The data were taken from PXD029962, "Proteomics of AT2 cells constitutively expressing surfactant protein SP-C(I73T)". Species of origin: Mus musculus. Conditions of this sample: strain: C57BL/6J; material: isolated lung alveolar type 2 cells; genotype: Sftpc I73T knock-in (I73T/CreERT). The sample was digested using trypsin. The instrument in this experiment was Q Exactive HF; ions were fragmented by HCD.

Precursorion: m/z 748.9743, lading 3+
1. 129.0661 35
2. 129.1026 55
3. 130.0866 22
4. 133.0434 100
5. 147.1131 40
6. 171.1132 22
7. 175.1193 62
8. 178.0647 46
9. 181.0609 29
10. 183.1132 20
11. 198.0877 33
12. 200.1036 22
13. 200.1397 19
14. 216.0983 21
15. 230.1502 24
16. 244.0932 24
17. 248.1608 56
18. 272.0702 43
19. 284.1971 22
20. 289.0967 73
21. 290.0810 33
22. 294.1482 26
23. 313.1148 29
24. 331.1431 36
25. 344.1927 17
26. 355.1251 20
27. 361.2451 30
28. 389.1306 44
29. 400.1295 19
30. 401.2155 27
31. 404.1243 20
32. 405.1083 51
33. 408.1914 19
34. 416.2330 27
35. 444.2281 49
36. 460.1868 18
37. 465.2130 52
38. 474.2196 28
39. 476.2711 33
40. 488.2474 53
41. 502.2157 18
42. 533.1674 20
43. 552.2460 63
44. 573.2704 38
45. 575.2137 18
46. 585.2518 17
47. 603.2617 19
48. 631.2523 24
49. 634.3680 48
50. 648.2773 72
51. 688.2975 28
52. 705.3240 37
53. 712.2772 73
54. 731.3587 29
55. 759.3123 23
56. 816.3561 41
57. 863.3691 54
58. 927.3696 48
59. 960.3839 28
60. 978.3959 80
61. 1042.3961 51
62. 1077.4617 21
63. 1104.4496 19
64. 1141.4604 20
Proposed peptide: LGLC(+57.02)EDQC(+57.02)QVDSQC(+57.02)SGNM(+15.99)K, probability 99%
Molecular formula: C85H141N27O36S4; Monoisotopic mass: 2243.8915 Da; Mass error: +4.2 ppm; Explained intensity: 57%; Cleavages seen: 15 of 18; Protein match: WAP four-disulfide core domain protein 2 (Wfdc2, Q9DAU7); Residues: 140-158; Neutral mass: 2243.901 Da; Order taken from the database: L1-G2, C8-Q9, S12-Q13
Fragment ions: 129.1026 y1-H2O, 130.0866 y1-NH3, 133.0434 immonium C(cam), 147.1131 y1, 171.1132 b2, 230.1502 y2-CH4SO, 284.1971 b3, 294.1482 y2, 331.1431 int(GLC(+57.02)), 344.1927 y3-CH4SO, 401.2155 y4-CH4SO, 404.1243 int(DQC(+57.02)), 405.1083 int(C(+57.02)ED), 408.1914 y3, 416.2330 a4, 444.2281 b4, 460.1868 int(GLC(+57.02)E), 465.2130 y4, 488.2474 y5-CH4SO, 533.1674 int(C(+57.02)EDQ), 552.2460 y5, 573.2704 b5, 648.2773 y6-CH4SO, 688.2975 b6, 712.2772 y6, 816.3561 b7, 863.3691 y8-CH4SO, 927.3696 y8, 978.3959 y9-CH4SO, 1042.3961 y9, 1077.4617 y10-CH4SO, 1104.4496 b9, 1141.4604 y10